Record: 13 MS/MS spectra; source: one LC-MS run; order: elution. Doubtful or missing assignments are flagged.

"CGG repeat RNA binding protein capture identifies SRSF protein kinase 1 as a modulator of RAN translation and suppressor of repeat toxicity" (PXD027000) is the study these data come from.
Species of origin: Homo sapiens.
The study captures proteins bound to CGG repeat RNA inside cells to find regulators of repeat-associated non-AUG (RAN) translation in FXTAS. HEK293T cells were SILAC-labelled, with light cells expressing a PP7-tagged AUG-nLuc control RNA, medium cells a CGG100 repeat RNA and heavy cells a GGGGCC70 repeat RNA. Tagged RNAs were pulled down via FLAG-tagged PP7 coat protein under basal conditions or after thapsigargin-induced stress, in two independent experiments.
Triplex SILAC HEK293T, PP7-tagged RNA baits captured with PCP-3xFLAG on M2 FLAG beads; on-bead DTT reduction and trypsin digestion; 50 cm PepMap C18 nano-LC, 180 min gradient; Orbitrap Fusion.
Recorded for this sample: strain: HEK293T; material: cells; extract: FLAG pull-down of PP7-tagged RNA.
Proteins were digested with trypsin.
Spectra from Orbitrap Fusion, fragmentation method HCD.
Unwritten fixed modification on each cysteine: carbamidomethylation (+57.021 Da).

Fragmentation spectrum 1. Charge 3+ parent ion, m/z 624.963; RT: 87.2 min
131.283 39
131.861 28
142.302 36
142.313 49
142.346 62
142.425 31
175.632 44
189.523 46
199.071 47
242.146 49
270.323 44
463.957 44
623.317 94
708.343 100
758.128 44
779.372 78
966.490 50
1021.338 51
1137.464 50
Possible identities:
* K[+4.0251]ETESEAEDNLDDLEK[+4.0251]	65%
Fragment annotation:
| m/z | ion |
|---|---|
| 708.343 | b6 |
| 623.317 | y5 |
| 779.372 | b7 |
| 1137.464 | b10 |

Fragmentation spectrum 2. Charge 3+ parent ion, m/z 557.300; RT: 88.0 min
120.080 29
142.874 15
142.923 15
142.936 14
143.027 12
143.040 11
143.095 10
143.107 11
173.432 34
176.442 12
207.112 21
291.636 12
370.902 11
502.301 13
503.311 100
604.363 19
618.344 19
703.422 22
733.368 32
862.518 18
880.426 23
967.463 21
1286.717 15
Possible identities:
* LK[+4.0251]GEATVSFDDPPSAK[+4.0251]	90%
PTMs: a SILAC label on K2 and a SILAC label on K16
Chemical formula: C73H108[2H]8N18O26
Intensity explained: 54%
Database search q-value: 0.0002
Taxon: Homo sapiens
Fragment annotation:
| m/z | ion |
|---|---|
| 503.311 | b5 |
| 733.368 | y7 |
| 120.080 | Imm-F |
| 880.426 | y8 |
| 703.422 | b7 |
| 967.463 | y9 |
| 618.344 | y6 |
| 604.363 | b6 |

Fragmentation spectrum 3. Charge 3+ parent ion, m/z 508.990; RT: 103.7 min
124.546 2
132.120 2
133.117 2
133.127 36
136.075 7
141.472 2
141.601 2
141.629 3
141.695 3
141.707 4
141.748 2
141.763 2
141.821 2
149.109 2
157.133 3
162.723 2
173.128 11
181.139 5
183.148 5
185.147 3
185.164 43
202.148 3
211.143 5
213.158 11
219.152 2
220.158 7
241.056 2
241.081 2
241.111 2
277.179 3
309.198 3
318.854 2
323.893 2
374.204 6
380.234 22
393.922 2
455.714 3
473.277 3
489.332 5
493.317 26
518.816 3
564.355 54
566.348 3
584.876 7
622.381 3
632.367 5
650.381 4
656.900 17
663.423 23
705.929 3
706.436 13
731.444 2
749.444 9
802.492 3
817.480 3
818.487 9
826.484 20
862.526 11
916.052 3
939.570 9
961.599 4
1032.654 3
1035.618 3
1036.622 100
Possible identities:
* IVGSK[+4.0251]PLYVALAQR[+6.0201]	90%
PTMs: a SILAC label on K5 and a heavy SILAC label on R14
Chemical formula: C64[13C]6H115[2H]4N19O18
Intensity explained: 73%
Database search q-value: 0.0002
Taxon: Homo sapiens
Fragment annotation:
| m/z | ion |
|---|---|
| 1036.622 | y9 |
| 564.355 | y5 |
| 185.164 | a2 |
| 493.317 | y4 |
| 663.423 | y6 |
| 380.234 | y3 |
| 826.484 | y7 |
| 656.900 | y12^2 |
| 706.436 | y13^2 |
| 862.526 | b8 |
| 213.158 | b2 |
| 939.570 | y8 |
| 136.075 | Imm-Y |
| 220.158 | int. SK[+4.0251] |
| 584.876 | y10^2 |
| 374.204 | int. PLY |
| 183.148 | int. PL-CO |
| 211.143 | int. PL |
| 489.332 | b5 |
| 181.139 | y1 |
| 961.599 | b9 |
| 277.179 | int. GSK[+4.0251] |
| 518.816 | y9^2 |
| 473.277 | int. PLYV |
| 202.148 | int. SK[+4.0251]-H2O |
| 309.198 | y2 |

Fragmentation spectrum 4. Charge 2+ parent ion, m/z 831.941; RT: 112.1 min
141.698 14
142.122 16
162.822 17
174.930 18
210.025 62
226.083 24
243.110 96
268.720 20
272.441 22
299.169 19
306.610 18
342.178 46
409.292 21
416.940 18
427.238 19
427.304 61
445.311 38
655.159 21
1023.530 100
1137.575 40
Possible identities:
* NQVALNPQNTVFDAK[+4.0251]	85%
PTMs: a SILAC label on K15
Chemical formula: C72H111[2H]4N21O24
Intensity explained: 44%
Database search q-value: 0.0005
Taxon: Homo sapiens
Fragment annotation:
| m/z | ion |
|---|---|
| 1023.530 | y9 |
| 243.110 | b2 |
| 342.178 | b3 |
| 1137.575 | y10 |
| 226.083 | b2-NH3 |

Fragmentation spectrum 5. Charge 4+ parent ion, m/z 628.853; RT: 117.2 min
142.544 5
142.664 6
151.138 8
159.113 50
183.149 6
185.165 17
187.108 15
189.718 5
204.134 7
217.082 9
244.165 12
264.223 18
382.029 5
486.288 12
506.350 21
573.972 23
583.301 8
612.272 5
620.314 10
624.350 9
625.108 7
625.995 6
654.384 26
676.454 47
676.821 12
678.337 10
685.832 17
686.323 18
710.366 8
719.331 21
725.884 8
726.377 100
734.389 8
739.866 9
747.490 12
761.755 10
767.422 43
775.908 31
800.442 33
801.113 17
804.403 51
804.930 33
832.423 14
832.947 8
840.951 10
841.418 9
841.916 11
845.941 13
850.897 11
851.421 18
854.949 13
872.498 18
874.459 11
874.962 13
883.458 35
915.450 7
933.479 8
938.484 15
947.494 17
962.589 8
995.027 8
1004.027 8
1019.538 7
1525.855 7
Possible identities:
* IVSR[+6.0201]PEELR[+6.0201]EDDVGTGAGLLEIK[+4.0251]	99%
PTMs: a heavy SILAC label on R4, a heavy SILAC label on R9 and a SILAC label on K23
Chemical formula: C95[13C]12H178[2H]4N30O38
Intensity explained: 52%
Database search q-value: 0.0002
Taxon: Homo sapiens
Fragment annotation:
| m/z | ion |
|---|---|
| 726.377 | b12^2 |
| 159.113 | int. VS-CO |
| 676.454 | y6 |
| 767.422 | y21^3 |
| 883.458 | b16^2 |
| 800.442 | y22^3 |
| 775.908 | b13^2 |
| 506.350 | y4 |
| 264.223 | y2 |
| 947.494 | b18^2 |
| 185.165 | a2 |
| 938.484 | b18-H2O^2 |
| 187.108 | int. VS |
| 874.962 | b16-H2O^2 isotope |
| 854.949 | b15^2 |
| 845.941 | b15-H2O^2 |
| 747.490 | y7 |
| 874.459 | b16-H2O^2 |
| 624.350 | precursor-H2O^4 |
| 1004.027 | b19^2 |
| 962.589 | y10 |
| 151.138 | y1 |
| 995.027 | b19-H2O^2 |

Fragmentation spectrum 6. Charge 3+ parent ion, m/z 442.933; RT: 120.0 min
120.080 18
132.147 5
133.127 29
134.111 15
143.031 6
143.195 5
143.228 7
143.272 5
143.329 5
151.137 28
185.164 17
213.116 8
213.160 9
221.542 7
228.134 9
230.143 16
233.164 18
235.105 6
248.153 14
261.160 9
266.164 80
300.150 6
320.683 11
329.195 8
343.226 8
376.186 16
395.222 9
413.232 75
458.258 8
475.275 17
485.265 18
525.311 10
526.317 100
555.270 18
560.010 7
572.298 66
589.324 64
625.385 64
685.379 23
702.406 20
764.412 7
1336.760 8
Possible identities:
* DK[+4.0251]LNNLVLFDK[+4.0251]	99%
PTMs: a SILAC label on K2 and a SILAC label on K11
Chemical formula: C60H91[2H]8N15O18
Intensity explained: 83%
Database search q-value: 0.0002
Taxon: Homo sapiens
Fragment annotation:
| m/z | ion |
|---|---|
| 526.317 | y4 |
| 266.164 | y2 |
| 413.232 | y3 |
| 572.298 | b5-NH3 |
| 589.324 | b5 |
| 625.385 | y5 |
| 133.127 | y1-H2O |
| 151.137 | y1 |
| 685.379 | b6-NH3 |
| 702.406 | b6 |
| 233.164 | int. LF-CO |
| 120.080 | Imm-F |
| 475.275 | b4 |
| 185.164 | int. LV-CO |
| 376.186 | int. LFD |
| 230.143 | b2-H2O |
| 134.111 | y1-NH3 |
| 248.153 | b2 |
| 228.134 | int. LN |
| 213.160 | int. LV |
| 395.222 | y3-H2O |
| 261.160 | int. LF |
| 458.258 | b4-NH3 |
| 343.226 | b3-H2O |

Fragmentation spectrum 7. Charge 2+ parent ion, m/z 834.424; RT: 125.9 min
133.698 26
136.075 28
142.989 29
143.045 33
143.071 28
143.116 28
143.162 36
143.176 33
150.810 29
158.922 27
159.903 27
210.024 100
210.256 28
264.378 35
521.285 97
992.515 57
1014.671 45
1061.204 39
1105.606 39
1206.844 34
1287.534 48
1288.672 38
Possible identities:
* EAQSFISAAIEPESGK[+4.0251]	60%
Fragment annotation:
| m/z | ion |
|---|---|
| 521.285 | y5 |
| 992.515 | y10 |
| 1105.606 | y11 |

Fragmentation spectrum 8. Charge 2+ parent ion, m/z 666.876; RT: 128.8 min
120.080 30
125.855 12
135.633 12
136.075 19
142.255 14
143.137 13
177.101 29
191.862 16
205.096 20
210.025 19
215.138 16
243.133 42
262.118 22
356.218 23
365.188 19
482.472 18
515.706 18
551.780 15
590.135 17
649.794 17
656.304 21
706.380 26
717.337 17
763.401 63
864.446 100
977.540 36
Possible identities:
* ELLLTGPGLEER[+6.0201]	90%
PTMs: a heavy SILAC label on R12
Chemical formula: C52[13C]6H99N15O20
Intensity explained: 47%
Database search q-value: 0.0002
Taxon: Homo sapiens
Fragment annotation:
| m/z | ion |
|---|---|
| 864.446 | y8 |
| 763.401 | y7 |
| 243.133 | b2 |
| 977.540 | y9 |
| 706.380 | y6 |
| 356.218 | b3 |
| 215.138 | a2 |

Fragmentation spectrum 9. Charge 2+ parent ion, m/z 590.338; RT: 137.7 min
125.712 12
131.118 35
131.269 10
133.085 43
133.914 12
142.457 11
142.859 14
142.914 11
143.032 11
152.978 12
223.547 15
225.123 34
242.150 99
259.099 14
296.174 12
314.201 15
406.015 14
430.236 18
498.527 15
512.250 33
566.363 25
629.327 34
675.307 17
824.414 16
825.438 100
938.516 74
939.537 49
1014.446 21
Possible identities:
* LQLPVWEYK[+4.0251]	99%
PTMs: a SILAC label on K9
Chemical formula: C58H82[2H]4N12O14
Intensity explained: 50%
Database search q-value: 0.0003
Taxon: Homo sapiens
Fragment annotation:
| m/z | ion |
|---|---|
| 825.438 | y6 |
| 242.150 | b2 |
| 938.516 | y7 |
| 629.327 | y4 |
| 225.123 | b2-NH3 |
| 512.250 | int. PVWE |
| 314.201 | y2 |

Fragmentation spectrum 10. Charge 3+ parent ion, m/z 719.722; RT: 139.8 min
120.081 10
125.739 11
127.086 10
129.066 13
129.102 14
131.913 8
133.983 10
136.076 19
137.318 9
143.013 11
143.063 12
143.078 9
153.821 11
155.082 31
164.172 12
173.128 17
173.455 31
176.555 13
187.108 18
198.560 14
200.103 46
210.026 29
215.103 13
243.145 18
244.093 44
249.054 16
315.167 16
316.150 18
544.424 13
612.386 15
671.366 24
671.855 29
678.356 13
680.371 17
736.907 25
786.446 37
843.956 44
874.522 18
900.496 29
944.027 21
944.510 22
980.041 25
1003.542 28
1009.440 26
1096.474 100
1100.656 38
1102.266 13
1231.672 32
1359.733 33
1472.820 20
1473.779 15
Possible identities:
* AGAASLDVIQEVEYVK[+4.0251]EEAK[+4.0251]	99%
PTMs: a SILAC label on K16 and a SILAC label on K20
Chemical formula: C94H145[2H]8N23O34
Intensity explained: 45%
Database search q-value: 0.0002
Taxon: Homo sapiens
Fragment annotation:
| m/z | ion |
|---|---|
| 200.103 | b3 |
| 843.956 | y14^2 |
| 786.446 | y13^2 |
| 1359.733 | y11 |
| 1231.672 | y10 |
| 671.855 | y11-NH3^2 |
| 900.496 | y15^2 |
| 1003.542 | y8 |
| 736.907 | y12^2 |
| 671.366 | y11-H2O^2 |
| 944.027 | y16^2 |
| 1472.820 | y12 |
| 136.076 | Imm-Y |
| 316.150 | int. SLD |
| 187.108 | int. DV-CO |
| 874.522 | y7 |
| 680.371 | y11^2 |
| 612.386 | y5 |
| 215.103 | int. DV |
| 129.066 | b2 |

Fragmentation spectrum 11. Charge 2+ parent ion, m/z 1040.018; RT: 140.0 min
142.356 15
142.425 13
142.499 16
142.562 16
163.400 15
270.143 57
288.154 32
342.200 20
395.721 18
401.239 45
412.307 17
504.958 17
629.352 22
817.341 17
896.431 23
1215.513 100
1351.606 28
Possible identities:
* SSILLDVK[+8.0142]PWDDETDMAK[+8.0142]	90%
PTMs: a heavy SILAC label on K8 and a heavy SILAC label on K18
Chemical formula: C78[13C]12H143N17[15N]4O32S
Intensity explained: 73%
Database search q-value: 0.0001
Taxon: Homo sapiens
Fragment annotation:
| m/z | ion |
|---|---|
| 1215.513 | y10 |
| 270.143 | b3-H2O |
| 401.239 | b4 |
| 288.154 | b3 |
| 1351.606 | y11 |
| 896.431 | y15^2 |
| 629.352 | b6 |
| 342.200 | int. LLD |
| 817.341 | y7 |

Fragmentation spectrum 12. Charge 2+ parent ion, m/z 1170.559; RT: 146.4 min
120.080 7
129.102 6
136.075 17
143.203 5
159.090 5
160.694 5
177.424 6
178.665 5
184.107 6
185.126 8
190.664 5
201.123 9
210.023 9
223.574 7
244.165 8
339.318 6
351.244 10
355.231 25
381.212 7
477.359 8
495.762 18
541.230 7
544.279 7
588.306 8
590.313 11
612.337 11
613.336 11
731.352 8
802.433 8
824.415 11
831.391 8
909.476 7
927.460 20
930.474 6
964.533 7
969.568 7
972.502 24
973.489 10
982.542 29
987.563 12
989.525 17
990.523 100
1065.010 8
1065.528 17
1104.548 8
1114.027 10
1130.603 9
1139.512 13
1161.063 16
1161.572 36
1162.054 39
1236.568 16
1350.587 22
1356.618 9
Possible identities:
* NPPGFAFVEFEDPR[+10.0083]DAADAVR[+10.0083]	90%
PTMs: a heavy SILAC label on R14 and a heavy SILAC label on R21
Chemical formula: C92[13C]12H150N20[15N]8O33
Intensity explained: 45%
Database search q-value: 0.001
Taxon: Homo sapiens
Fragment annotation:
| m/z | ion |
|---|---|
| 990.523 | y9 |
| 1162.054 | precursor-NH3^2 |
| 1161.572 | precursor-H2O^2 |
| 355.231 | y3 |
| 972.502 | y9-H2O |
| 1350.587 | b12 |
| 612.337 | y6 |
| 973.489 | y9-NH3 |
| 185.126 | y1 |
| 731.352 | b7 |
| 1065.010 | y19^2 |
| 1104.548 | y20-H2O^2 |
| 544.279 | y10-H2O^2 |
| 120.080 | Imm-F |
| 184.107 | a2 |

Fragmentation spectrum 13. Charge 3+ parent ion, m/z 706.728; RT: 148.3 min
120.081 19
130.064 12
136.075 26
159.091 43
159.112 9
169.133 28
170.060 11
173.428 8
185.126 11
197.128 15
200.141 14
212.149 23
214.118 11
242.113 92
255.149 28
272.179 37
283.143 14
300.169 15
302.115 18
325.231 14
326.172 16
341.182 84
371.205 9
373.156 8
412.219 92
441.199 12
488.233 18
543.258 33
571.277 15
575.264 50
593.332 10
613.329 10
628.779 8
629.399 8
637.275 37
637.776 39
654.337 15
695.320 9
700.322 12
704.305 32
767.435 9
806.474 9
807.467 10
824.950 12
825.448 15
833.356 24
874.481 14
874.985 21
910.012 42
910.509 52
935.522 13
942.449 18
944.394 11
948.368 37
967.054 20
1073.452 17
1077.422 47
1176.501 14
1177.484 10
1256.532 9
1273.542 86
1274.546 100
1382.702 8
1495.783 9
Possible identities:
* WLAVDYENVR[+10.0083]PDIVLLGK[+8.0142]	85%
PTMs: a heavy SILAC label on R10 and a heavy SILAC label on K18
Chemical formula: C86[13C]12H154N18[15N]6O27
Intensity explained: 19%
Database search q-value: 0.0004
Taxon: Homo sapiens
Fragment annotation:
| m/z | ion |
|---|---|
| 910.509 | y16^2 isotope |
| 159.091 | Imm-W |
| 910.012 | y16^2 |
| 136.075 | Imm-Y |
| 212.149 | y2 |
| 874.985 | y15^2 isotope |
| 300.169 | b2 |
| 825.448 | y14^2 isotope |
| 325.231 | y3 |
| 874.481 | y15^2 |
| 824.950 | y14^2 |
| 767.435 | y13^2 |
| 371.205 | b3 |